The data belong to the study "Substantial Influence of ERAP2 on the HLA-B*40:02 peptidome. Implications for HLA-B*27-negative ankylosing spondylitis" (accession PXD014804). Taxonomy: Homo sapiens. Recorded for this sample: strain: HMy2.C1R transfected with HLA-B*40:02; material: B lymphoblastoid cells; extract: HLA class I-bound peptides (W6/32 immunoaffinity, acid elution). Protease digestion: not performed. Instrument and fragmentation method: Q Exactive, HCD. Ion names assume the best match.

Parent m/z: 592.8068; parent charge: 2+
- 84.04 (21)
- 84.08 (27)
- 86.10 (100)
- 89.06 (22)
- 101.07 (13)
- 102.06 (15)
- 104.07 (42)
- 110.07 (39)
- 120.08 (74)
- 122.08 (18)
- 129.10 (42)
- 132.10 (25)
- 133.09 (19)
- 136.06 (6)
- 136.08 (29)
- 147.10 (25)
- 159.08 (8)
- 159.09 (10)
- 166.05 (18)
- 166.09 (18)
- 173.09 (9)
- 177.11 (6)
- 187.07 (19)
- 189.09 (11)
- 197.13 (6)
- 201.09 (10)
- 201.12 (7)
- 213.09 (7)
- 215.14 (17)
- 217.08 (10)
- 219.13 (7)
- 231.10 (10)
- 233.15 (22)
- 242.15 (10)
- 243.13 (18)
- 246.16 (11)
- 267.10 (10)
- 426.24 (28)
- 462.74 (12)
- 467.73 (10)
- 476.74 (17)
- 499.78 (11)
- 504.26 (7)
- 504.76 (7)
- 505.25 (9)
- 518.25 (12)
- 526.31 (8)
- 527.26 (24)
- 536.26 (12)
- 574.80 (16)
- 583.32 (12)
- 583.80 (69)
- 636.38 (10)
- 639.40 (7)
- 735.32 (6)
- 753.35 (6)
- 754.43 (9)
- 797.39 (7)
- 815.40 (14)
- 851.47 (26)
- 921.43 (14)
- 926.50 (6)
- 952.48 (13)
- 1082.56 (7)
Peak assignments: y(1) (132.10); y(2) (233.15); y(4) (526.31); y(5) (639.40); y(6) (754.43); y(7) (851.47); y(7)^2+ (426.24); y(8)^2+ (499.78); b(2) (187.07); b(8) (952.48); b(8)^2+ (476.74); b(9)^2+ (527.26); y(2)-H2O (215.14); b(8)-H2O^2+ (467.73); b(9)-H2O^2+ (518.25); a(2) (159.08); prec-H2O^2+ (583.80); int. PD (213.09); E-H2O immonium (84.04); L/I immonium (86.10); E immonium (102.06); H immonium (110.07); F immonium (120.08)
Rank 1: GEFPDLHRTI
How sure: high, 98%
Modified residues: none | Chemical formula: C53H81N15O16 | Explained intensity: 51% | Backbone bonds with an ion: 7 of 9 | From protein: TraB domain-containing protein (TRABD, Q9H4I3) | Position in protein: 246-255 | Neutral mass: 1183.599 Da | Stretches of unproven order: G1-E2, H7-R8